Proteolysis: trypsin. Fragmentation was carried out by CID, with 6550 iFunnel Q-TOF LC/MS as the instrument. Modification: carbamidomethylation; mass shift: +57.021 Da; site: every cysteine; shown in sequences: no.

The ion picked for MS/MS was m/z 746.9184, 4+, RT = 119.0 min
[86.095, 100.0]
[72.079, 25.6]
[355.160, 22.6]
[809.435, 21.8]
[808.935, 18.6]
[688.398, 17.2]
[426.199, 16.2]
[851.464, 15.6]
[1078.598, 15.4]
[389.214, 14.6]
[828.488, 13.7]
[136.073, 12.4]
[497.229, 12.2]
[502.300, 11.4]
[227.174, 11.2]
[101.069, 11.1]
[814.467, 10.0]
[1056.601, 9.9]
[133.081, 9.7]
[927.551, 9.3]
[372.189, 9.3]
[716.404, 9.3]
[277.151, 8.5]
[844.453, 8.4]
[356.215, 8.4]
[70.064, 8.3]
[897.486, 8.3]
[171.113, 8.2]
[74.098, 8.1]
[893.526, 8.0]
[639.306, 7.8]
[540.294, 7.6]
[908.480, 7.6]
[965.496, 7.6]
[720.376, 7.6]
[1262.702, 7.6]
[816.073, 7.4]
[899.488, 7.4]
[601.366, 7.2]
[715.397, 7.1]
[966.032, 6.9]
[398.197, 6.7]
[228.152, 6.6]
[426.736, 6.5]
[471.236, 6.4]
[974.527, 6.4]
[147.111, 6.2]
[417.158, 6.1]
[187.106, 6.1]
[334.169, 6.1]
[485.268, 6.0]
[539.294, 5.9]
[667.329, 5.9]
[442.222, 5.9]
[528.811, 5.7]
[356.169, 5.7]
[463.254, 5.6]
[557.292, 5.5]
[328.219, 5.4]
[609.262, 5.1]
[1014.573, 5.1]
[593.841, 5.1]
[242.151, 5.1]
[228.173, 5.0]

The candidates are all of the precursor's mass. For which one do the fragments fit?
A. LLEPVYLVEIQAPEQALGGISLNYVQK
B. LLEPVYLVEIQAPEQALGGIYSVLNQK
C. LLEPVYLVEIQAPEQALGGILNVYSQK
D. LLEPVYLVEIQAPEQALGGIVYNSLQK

(B)
b and y ions matched to peaks: 13 for A, 17 for B, 13 for C and 13 for D.

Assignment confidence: confident
Ions assigned: immonium L/I = 86.095, immonium V = 72.079, internal PEQ = 355.160, y15++ isotope = 809.435, y15++ = 808.935, y6+ = 688.398, internal QAPE = 426.199, y7+ = 851.464, y10+ = 1078.598, y3+ = 389.214, b7+ = 828.488, y4+ = 502.300, b2+ = 227.174, b9+ = 1056.601, b8+ = 927.551, y3-NH3+ = 372.189, y16++ = 844.453, b3+ = 356.215, immonium P = 70.064, internal LG = 171.113, y17++ = 908.480, y12+ = 1262.702, y17-H2O++ = 899.488, y5+ = 601.366, b6+ = 715.397, y1+ = 147.111, internal SV = 187.106, y4-NH3+ = 485.268, internal IYSV = 463.254, a3+ = 328.219, internal IQ = 242.151